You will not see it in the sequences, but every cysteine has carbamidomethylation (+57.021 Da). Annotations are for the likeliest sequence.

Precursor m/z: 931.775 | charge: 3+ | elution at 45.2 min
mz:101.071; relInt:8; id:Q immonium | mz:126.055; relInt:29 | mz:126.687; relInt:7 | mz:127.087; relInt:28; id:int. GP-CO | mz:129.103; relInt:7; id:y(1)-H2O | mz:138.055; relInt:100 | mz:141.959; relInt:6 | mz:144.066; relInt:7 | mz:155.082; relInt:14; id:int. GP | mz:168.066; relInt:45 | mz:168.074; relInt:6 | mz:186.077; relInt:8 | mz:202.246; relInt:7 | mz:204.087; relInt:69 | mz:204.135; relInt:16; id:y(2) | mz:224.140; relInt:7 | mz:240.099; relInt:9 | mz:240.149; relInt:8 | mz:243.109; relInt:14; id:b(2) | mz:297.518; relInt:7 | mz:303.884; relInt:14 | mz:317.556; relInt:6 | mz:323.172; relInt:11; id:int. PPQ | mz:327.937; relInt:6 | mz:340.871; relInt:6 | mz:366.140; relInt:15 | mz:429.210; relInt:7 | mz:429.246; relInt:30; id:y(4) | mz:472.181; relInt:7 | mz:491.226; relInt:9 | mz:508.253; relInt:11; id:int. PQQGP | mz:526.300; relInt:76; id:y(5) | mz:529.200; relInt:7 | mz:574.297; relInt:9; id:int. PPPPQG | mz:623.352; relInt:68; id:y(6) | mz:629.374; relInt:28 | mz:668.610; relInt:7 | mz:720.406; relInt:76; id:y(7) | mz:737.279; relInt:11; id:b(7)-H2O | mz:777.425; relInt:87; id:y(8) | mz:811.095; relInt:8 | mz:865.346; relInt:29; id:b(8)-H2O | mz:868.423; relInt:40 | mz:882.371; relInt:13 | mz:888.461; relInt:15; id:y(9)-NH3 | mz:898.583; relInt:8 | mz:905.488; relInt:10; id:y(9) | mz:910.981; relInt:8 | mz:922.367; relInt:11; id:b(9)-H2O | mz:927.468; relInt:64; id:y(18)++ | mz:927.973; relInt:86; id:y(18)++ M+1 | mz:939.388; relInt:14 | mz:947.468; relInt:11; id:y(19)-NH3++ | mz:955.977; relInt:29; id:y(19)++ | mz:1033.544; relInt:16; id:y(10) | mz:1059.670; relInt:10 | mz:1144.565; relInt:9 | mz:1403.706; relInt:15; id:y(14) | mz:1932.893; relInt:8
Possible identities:
#1 NQDDGPQQGPPQQGGQQQQGPPPPQGK, 0.90
PTMs: none
Elemental formula: C115H177N39O43
Backbone bonds with an ion: 12 of 26
Measured neutral mass: 2792.303 Da
Order not fixed by the main ion series: N1-Q2, D3-Q8, P10-Q13, G14-Q17, P24-Q25, G26-K27

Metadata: organism=Homo sapiens. Experimental condition: material: stimulated saliva; extract: LysC and trypsin digest; method: nano-LC C18 reversed phase, Q Exactive HF, top12 DDA HCD. The data were collected using HCD fragmentation.